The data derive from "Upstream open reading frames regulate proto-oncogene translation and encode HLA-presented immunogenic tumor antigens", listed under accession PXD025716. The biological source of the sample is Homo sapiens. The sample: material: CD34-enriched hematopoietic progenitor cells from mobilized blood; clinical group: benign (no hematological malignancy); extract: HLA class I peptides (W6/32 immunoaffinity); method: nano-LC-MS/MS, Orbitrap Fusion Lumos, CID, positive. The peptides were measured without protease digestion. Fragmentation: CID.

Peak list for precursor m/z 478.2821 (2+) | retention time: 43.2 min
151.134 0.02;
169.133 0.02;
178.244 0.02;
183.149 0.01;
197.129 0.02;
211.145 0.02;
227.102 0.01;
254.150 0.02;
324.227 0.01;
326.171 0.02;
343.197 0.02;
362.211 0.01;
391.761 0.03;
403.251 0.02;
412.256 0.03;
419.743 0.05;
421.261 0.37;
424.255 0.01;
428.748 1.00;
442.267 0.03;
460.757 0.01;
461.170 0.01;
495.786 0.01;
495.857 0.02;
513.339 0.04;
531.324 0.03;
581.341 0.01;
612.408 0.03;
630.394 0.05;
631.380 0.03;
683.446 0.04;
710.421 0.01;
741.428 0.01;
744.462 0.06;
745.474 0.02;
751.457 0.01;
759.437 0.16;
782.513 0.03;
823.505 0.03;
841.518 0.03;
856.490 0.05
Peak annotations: y5 (531.324), y6 +V (630.394), y7 +E (759.437), y8 +P (856.490), y8++ (428.748), b2 +VP (197.129), b3 +E (326.171), b5 +VR (581.341), b8++ +LGS (419.743), y7-H2O (741.428), a2 (169.133), internal PE (227.102)
What it could be: {"VPEVRLGSV": 0.99}
Mods: none | Chemical formula: C42H74N12O13 | Precursor error: -0.2 ppm | Intensity explained: 59% | Backbone bonds with an ion: 6 of 8 | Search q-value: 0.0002 | Protein match: Arf-GAP with Rho-GAP domain, ANK repeat and PH domain-containing protein 1 (ARAP1, Q96P48) | Neutral mass: 954.550 Da
Probably mixed in: ATVAVPLVGK/2 at m/z 477.80, with b4 (343.197), b5 (442.267), y5 (513.339), y6 (612.408), y7 (683.446), y8 (782.513)